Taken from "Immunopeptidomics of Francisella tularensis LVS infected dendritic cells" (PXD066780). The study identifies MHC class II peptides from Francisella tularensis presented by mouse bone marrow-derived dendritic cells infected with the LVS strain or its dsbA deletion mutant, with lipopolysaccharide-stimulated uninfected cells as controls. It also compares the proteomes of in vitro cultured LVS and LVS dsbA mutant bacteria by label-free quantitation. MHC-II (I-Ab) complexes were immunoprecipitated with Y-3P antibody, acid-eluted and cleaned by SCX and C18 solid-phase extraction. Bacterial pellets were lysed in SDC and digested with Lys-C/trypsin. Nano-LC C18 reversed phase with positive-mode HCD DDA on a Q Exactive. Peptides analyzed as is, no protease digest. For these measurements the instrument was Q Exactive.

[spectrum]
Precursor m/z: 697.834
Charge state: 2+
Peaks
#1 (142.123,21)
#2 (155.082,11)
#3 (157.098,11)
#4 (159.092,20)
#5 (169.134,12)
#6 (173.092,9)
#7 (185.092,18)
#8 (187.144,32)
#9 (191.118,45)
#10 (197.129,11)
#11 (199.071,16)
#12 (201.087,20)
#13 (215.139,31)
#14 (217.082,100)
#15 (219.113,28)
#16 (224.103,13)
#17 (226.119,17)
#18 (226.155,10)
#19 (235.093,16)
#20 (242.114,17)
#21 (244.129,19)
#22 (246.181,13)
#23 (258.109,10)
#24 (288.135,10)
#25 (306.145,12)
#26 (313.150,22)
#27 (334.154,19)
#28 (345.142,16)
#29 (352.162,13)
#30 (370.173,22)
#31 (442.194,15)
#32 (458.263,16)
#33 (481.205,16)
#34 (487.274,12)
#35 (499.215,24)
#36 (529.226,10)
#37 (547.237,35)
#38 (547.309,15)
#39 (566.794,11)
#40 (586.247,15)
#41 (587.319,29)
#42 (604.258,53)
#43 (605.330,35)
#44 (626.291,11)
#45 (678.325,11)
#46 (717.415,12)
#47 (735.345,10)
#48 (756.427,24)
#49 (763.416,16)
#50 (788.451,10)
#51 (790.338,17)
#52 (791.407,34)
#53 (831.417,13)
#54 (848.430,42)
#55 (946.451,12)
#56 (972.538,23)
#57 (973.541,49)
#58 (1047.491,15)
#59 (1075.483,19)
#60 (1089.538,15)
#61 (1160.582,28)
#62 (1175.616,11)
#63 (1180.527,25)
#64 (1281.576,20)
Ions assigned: y2 +ES at 235.093 | y6 at 547.237 | y7 +G at 604.258 | y8 +W at 790.338 | y11 +DKF at 1180.527 | y12 +T at 1281.576 | b2 +IT at 215.139 | b4 +DK at 458.263 | b5 +F at 605.330 | b6 +W at 791.407 | b7 +G at 848.430 | b10 +PSG at 1089.538 | b11 +A at 1160.582 | y2-H2O at 217.082 | y4-H2O at 345.142 | y6-H2O at 529.226 | y7-H2O at 586.247 | y10-H2O at 1047.491 | b2-H2O at 197.129 | b5-H2O at 587.319 | a2 at 187.144 | a6 at 763.416 | GP internal at 155.082 | PS-CO internal at 157.098 | AE-CO internal at 173.092 | PS internal at 185.092 | AE internal at 201.087 | GPS-H2O internal at 224.103 | GPS internal at 242.114 | DK internal at 244.129 | GAE internal at 258.109 | PSGA internal at 313.150 | FW internal at 334.154 | PSGAE internal at 442.194 | imm. W at 159.092
Interpretation: ITDKFWGPSGAES
Reliability: confident, 99%
PTMs: none
Formula: C63H91N15O21
Monoisotopic mass: 1393.6514 Da
Bond coverage: 8 of 12
Taxon: Mus musculus
Neutral mass: 1393.653 Da
Stretches of unproven order: D3-K4, P8-G10, E12-S13